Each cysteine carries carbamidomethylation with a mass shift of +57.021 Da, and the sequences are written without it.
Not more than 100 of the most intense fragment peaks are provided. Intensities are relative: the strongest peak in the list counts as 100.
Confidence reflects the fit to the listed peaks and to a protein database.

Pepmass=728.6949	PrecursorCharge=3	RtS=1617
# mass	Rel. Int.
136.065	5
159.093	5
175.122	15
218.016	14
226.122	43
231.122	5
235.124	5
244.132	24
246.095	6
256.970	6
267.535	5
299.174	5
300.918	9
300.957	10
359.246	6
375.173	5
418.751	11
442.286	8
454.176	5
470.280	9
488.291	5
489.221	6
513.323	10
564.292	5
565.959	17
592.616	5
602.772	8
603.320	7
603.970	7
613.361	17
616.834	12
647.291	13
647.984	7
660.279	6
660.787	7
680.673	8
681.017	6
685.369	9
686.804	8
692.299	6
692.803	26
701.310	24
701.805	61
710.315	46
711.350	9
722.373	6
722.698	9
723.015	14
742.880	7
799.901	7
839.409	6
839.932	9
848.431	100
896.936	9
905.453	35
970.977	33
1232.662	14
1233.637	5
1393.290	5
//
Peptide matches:
* GSVMNPNDHPHGGGEGKAPIGR, 90%
Calculated monoisotopic mass: 2183.0290 Da | Backbone bonds with an ion: 11 of 21 | Order not fixed by the main ion series: G1-S2, P10-K17, P19-G21
Ion assignments: 175.122 is y1 | 442.286 is y4 | 513.323 is y5 | 1232.662 is y13 | 616.834 is y13^2 | 685.369 is y14^2 | 742.880 is y15^2 | 799.901 is y16^2 | 848.431 is y17^2 | 905.453 is y18^2 | 970.977 is y19^2 | 680.673 is y20^3 | 244.132 is b3 | 375.173 is b4 | 489.221 is b5 | 839.932 is y17-NH3^2 | 896.936 is y18-NH3^2 | 226.122 is b3-H2O | 722.698 is parent-H2O^3 | 723.015 is parent-NH3^3 | 231.122 is internal-VM | 235.124 is internal-HP | 246.095 is internal-MN

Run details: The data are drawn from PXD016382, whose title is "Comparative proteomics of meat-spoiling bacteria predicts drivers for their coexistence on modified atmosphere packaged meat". Sample conditions: material: bacterial cells; medium: meat simulation medium; time: exponential growth phase. Digestion protease: trypsin. MS2 spectra: HCD, acquired on Q Exactive HF-X.